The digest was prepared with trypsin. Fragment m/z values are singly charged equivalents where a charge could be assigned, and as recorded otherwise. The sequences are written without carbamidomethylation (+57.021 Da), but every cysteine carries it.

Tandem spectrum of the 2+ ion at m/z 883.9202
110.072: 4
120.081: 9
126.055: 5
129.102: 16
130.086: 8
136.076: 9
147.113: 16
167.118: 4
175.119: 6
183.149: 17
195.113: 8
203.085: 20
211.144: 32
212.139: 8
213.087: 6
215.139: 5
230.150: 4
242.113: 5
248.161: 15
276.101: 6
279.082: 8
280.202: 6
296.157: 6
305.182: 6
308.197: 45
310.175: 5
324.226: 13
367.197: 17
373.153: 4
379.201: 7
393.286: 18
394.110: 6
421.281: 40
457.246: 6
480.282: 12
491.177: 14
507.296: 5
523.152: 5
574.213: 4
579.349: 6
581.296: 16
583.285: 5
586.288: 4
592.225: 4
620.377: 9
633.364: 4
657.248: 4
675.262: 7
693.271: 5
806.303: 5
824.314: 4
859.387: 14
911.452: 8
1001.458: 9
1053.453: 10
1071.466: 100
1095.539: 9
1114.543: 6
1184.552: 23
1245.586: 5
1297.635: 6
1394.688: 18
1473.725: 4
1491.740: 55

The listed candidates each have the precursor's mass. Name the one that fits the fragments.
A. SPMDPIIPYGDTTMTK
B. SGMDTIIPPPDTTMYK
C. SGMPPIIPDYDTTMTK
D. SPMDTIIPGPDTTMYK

Option C, SGMPPIIPDYDTTMTK. Tally of matched b and y ions: 4 for A, 4 for B, 13 for C and 2 for D.

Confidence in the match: high
Fragment assignments: 1071.47 y9; 1491.74 y13; 308.20 internal-PPI; 421.28 internal-PPII; 211.14 internal-PI; 1184.55 y10; 1394.69 y12; 183.15 internal-PI-CO; 581.30 y5; 147.11 y1; 129.10 y1-H2O; 248.16 y2; 491.18 internal-PDYD; 859.39 y7; 324.23 internal-PII; 1053.45 y9-H2O; 136.08 Imm-Y; 130.09 y1-NH3; 195.11 internal-PP; 379.20 y3; 213.09 internal-PD; 276.10 b3; 1297.64 y11; 693.27 internal-PDYDTT; 583.29 b6; 230.15 y2-H2O; 167.12 internal-PP-CO; 592.23 internal-PDYDT; 373.15 b4; 1473.73 y13-H2O; 633.36 internal-PPIIPD